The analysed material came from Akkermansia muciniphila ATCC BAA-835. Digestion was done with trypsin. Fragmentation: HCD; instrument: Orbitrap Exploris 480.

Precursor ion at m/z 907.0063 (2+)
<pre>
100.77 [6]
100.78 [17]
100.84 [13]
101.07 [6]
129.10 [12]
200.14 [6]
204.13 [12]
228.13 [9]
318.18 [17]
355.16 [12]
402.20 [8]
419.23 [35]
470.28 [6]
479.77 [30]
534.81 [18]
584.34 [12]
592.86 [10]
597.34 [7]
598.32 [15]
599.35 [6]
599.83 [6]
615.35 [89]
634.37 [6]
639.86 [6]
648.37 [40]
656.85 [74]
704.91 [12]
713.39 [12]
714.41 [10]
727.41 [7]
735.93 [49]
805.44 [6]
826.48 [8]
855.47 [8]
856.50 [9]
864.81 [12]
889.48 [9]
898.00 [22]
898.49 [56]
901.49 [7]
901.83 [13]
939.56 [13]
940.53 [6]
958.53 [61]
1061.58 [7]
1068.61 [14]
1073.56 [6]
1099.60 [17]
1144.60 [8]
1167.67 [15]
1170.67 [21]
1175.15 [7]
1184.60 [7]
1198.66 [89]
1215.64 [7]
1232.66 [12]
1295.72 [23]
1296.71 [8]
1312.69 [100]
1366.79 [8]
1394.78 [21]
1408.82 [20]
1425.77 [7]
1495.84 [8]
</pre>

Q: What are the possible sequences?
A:
- NLDKRVELMVPVTNGK [secure, 99%]

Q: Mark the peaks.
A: 204.13 = y2, 318.18 = y3, 419.23 = y4, 615.35 = y6, 714.41 = y7, 958.53 = y9, 479.77 = y9²⁺, 735.93 = y13²⁺, 228.13 = b2, 855.47 = b7, 1099.60 = b9, 1198.66 = b10, 599.83 = b10²⁺, 1295.72 = b11, 648.37 = b11²⁺, 1394.78 = b12, 1495.84 = b13, 805.44 = b14²⁺, 129.10 = y1-H2O, 402.20 = y4-NH3, 597.34 = y6-H2O, 598.32 = y6-NH3, 940.53 = y9-H2O, 727.41 = y13-NH3²⁺, 200.14 = a2, 1170.67 = a10, 1366.79 = a12, 898.00 = precursor-H2O²⁺, 898.49 = precursor-NH3²⁺

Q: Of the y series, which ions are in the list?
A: y2, y3, y4, y6, y7, y9 and y13.